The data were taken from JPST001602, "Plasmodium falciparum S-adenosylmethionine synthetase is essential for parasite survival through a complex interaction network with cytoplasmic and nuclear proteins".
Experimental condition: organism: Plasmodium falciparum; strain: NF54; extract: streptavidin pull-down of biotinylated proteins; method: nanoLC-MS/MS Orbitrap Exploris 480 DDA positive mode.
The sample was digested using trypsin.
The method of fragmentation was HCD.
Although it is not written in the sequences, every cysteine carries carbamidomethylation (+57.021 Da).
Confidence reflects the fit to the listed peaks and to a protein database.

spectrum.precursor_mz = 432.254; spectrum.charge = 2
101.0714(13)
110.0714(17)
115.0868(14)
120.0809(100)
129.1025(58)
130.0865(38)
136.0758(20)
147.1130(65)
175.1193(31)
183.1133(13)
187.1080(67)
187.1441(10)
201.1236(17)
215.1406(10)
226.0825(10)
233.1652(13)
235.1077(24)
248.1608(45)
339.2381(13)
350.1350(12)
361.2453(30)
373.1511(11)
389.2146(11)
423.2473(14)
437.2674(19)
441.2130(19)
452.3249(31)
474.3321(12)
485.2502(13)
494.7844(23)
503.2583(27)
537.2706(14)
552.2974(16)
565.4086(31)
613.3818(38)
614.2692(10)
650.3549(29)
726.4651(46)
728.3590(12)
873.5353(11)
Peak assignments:
y1 +K 147.1130
y2 +T 248.1608
y3 +I 361.2453
y4 +I 474.3321
b4 503.2583
y1-H2O 129.1025
y1-NH3 130.0865
b2-NH3 226.0825
b3-NH3 373.1511
b4-H2O 485.2502
a1 101.0714
precursor-H2O²⁺ 423.2473
imm F 120.0809
Proposed peptide: QNFIITK, good, 95%
Modified residues: none; Chemical formula: C40H66N10O11; Share of listed intensity explained: 43%; Stretches of unproven order: Q1-F3
Probable co-eluting peptide: KPILIPQNVDR/3 at m/z 431.60, with y1 175.1193, b3 339.2381, y3 389.2146, b4 452.3249, b5 565.4086